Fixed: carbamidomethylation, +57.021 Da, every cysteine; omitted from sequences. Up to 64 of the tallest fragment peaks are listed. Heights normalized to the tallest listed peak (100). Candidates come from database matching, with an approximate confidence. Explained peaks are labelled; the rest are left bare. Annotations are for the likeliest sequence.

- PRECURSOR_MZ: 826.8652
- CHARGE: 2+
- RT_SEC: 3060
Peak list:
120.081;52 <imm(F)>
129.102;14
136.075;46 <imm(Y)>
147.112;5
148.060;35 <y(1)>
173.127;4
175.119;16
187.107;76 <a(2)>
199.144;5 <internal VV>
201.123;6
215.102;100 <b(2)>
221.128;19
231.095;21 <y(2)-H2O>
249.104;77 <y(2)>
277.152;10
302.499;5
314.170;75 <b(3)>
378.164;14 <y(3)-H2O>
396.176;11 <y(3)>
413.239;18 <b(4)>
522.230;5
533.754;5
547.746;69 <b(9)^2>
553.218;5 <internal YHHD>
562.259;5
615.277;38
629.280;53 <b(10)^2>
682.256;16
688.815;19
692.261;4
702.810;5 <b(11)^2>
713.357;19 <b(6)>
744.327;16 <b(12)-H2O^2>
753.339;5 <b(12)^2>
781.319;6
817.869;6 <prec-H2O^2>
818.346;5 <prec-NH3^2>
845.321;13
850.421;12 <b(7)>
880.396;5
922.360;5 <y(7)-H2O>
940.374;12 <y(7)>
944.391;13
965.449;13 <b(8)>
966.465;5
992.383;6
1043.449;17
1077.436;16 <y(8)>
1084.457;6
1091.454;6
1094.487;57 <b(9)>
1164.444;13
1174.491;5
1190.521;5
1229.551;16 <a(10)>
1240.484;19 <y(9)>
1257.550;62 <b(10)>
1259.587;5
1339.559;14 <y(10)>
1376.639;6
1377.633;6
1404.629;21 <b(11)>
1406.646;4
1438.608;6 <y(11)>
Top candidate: DVVVYHHDEYFTE (prob. 0.99)
Modified residues: none; Formula: C76H101N17O25; Precursor error: +0.2 ppm; Explained intensity: 77%; Bonds covered: 11 of 12; Measured neutral mass: 1651.716 Da

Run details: Origin (species): Nasonia vitripennis. Peptides were generated by digestion with trypsin. Instrument = Q Exactive HF.